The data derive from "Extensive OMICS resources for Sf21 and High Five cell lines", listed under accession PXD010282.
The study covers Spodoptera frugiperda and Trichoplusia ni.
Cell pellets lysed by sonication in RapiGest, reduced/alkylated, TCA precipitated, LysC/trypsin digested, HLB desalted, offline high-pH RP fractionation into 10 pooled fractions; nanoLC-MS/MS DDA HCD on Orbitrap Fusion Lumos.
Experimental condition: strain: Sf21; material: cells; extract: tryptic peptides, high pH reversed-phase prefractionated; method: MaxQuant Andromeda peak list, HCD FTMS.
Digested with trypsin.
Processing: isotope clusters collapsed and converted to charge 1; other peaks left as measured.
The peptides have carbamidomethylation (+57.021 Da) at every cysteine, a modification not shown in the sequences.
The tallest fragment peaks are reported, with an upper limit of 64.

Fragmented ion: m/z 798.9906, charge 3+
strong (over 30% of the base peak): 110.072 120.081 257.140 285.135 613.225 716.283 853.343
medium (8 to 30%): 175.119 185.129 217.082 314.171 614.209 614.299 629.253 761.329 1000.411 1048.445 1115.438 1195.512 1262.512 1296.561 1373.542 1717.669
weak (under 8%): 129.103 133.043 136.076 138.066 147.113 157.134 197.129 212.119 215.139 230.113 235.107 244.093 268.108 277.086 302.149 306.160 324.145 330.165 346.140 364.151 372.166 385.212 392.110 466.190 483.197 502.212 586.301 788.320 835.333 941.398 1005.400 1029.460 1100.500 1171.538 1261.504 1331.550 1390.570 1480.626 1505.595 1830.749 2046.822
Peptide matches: {"HFSEIM(ox)EDQFDFHSYCMR": 0.99}
Chemical formula: C104H143N27O33S3 | Calculated mass: 2393.9504 Da | Error: -0.2 ppm | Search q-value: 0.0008 | Observed mass: 2393.950 Da
Interpreted peaks: 175.119 (y1); 306.160 (y2); 466.190 (y3); 629.253 (y4); 716.283 (y5); 853.343 (y6); 1000.411 (y7); 1115.438 (y8); 1262.512 (y9); 1390.570 (y10); 1505.595 (y11); 285.135 (b2); 372.166 (b3); 614.299 (b5); 761.329 (b6); 1005.400 (b8); 835.333 (y6-H2O); 1373.542 (y10-NH3); 1717.669 (y13-CH4SO); 1830.749 (y14-CH4SO); 2046.822 (y16-CH4SO); 483.197 (b4-H2O); 941.398 (b8-CH4SO); 1331.550 (b11-CH4SO); 257.140 (a2); 586.301 (a5); 217.082 (int. SE); 235.107 (int. FS); 244.093 (int. DQ); 277.086 (int. M(ox)E); 330.165 (int. SEI); 346.140 (int. FSE-H2O); 364.151 (int. FSE); 392.110 (int. M(ox)ED); 110.072 (imm(H)); 120.081 (imm(F)); 133.043 (imm(C(cam))); 136.076 (imm(Y))